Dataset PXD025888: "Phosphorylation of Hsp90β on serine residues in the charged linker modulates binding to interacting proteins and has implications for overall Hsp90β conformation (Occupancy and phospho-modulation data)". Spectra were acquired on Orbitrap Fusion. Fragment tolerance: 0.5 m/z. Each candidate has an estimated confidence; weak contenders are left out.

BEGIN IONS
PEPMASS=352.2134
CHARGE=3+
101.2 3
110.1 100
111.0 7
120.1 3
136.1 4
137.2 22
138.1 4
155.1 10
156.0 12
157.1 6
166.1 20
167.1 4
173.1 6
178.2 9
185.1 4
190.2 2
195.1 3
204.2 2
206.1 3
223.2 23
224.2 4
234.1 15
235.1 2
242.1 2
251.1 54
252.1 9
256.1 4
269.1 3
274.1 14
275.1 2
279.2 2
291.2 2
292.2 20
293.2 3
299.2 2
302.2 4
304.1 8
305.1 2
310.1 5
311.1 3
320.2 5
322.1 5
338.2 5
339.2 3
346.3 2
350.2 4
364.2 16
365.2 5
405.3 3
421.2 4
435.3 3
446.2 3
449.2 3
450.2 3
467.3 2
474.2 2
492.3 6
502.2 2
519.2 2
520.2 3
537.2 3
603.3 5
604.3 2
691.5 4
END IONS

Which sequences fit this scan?
  IHLAQSLHK(+8) 0.99

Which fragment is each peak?
155.1: y1
292.2: y2
405.3: y3
492.3: y4
691.5: y6
251.1: b2
364.2: b3
435.3: b4
137.2: y1-18
274.1: y2-18
234.1: b2-17
223.2: a2
110.1: H immonium
365.2: b3 13C

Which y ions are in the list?
y1, y2, y3, y4 and y6.

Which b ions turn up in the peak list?
b2, b3 and b4.

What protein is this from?
Exportin-2 (CSE1L, P55060), residues 926 to 934.